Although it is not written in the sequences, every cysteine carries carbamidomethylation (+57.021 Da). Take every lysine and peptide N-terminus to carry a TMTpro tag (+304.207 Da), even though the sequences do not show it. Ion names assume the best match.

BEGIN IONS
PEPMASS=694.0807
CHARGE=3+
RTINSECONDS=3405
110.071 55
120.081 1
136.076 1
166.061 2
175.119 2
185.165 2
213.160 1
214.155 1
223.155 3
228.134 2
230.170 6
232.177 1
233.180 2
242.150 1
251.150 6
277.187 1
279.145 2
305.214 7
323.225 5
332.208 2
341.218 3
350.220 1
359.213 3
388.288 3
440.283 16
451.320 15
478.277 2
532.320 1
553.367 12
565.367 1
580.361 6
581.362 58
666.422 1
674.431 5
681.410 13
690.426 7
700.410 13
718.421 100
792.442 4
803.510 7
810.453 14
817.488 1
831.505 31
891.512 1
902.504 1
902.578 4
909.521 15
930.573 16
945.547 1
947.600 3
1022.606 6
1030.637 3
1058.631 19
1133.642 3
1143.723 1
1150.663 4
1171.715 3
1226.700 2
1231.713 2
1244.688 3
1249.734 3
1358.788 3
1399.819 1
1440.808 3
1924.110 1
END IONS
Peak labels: 451.320 (y1 +K) | 580.361 (y2 +E) | 681.410 (y3 +T) | 810.453 (y4 +E) | 909.521 (y5 +V) | 1022.606 (y6 +I) | 1150.663 (y7 +Q) | 1249.734 (y8 +V) | 581.362 (b2 +YI) | 718.421 (b3 +H) | 831.505 (b4 +L) | 930.573 (b5 +V) | 1058.631 (b6 +Q) | 1171.715 (b7 +I) | 1399.819 (b9 +VE) | 700.410 (b9^2) | 792.442 (y4-18) | 891.512 (y5-18) | 1133.642 (y7-17) | 1231.713 (y8-18) | 440.283 (a1) | 553.367 (a2) | 690.426 (a3) | 803.510 (a4) | 902.578 (a5) | 1030.637 (a6) | 1143.723 (a7) | 185.165 (internal-LV-28) | 213.160 (internal-LV) | 214.155 (internal-QI-28) | 223.155 (internal-IH-28) | 228.134 (internal-VQ) | 242.150 (internal-QI) | 251.150 (internal-IH) | 341.218 (internal-LVQ) | 350.220 (internal-HLV) | 478.277 (internal-HLVQ) | 110.071 (immonium H) | 136.076 (immonium Y) | 305.214 (tag ion)
Candidate: YIHLVQIVETEK
P(correct): 0.99
Modified residues: only the fixed ones | Molecular formula: C84[13C]14H160N18[15N]4O26 | Backbone bonds with an ion: 10 of 11

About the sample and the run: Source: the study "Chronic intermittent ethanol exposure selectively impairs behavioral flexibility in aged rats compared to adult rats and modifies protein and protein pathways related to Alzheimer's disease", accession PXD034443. Organism(s): Rattus norvegicus. Recorded for this sample: material: hippocampus; time: young adult (8 weeks old at start); tmt mix: ethanol gavage and water gavage rats; fraction: 14. Protein digestion was performed with trypsin. The data come from Q Exactive HF.